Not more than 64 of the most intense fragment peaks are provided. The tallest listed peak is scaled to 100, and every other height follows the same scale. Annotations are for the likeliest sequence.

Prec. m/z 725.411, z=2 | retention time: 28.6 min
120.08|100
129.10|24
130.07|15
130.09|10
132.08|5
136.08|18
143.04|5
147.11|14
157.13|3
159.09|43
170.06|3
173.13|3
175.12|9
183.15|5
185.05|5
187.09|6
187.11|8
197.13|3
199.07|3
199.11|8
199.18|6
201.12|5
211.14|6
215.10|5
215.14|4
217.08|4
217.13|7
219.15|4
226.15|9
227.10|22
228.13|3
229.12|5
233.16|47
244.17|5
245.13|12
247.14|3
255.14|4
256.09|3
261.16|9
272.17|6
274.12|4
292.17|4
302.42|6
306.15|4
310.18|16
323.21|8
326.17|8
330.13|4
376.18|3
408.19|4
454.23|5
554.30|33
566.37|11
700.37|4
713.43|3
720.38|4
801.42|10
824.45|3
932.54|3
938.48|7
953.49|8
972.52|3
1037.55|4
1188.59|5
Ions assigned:
y1: 147.11
y6^2+: 310.18
y7: 720.38
y9: 932.54
y1-18: 129.10
y1-17: 130.09
a2: 157.13
imm F: 120.08
imm W: 159.09
First choice: LAWFLVTSANLSK
How sure: 0.90
Modifications: none | Molecular formula: C69H108N16O18 | Theoretical neutral mass: 1448.8028 Da | Matched intensity: 35% | Bond coverage: 4 of 12 | Protein: Tyrosyl-DNA phosphodiesterase 1 (Tdp1, Q8BJ37) | Position in protein: 508-520 | Protein's organism: Mus musculus | Residues whose order the peaks leave open: L1-F4, L5-V6, S8-S12

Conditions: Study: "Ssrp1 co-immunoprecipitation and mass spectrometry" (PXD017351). The sample under study is from Mus musculus. Experimental condition: strain: E14 embryonic stem cells; material: cells; treatment: control: 3HA tag only (empty pCAG-3HA); extract: anti-HA immunoprecipitation. enzyme=trypsin. The measurements used Q Exactive as the mass spectrometer and HCD for fragmentation.